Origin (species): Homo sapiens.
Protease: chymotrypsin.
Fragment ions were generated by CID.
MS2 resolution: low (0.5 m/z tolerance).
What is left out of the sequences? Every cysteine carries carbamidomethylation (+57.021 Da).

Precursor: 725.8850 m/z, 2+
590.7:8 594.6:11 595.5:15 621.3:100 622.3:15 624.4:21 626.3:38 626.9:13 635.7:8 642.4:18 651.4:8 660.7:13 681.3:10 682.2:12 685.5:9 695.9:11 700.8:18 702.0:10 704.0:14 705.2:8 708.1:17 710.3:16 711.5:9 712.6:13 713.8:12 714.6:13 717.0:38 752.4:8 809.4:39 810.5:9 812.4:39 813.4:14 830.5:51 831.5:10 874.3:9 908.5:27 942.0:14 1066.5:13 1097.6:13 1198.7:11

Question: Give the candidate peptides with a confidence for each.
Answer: SLALGTVGMPGLTAY
Certainty: confident

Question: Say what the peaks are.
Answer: y6 621.3, y6 13C 622.3, b7-H2O 624.4, b7 642.4, precursor-H2O^2+ 717.0, y7 752.4, y8 809.4, y8 13C 810.5, b9-H2O 812.4, b9-H2O 13C 813.4, b9 830.5, b9 13C 831.5, y9 908.5, y11 1066.5, b12 1097.6, b13 1198.7

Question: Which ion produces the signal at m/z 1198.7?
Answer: The annotation at m/z 1198.7 is b13, which stands for the first 13 residues (SLALGTVGMPGLT), charge 1+.

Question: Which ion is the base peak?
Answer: At m/z 621.3 the ion is y6, which denotes the last 6 residues (PGLTAY), charge 1+.

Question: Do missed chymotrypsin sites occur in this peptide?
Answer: 3 found, after L2, L4 and L12.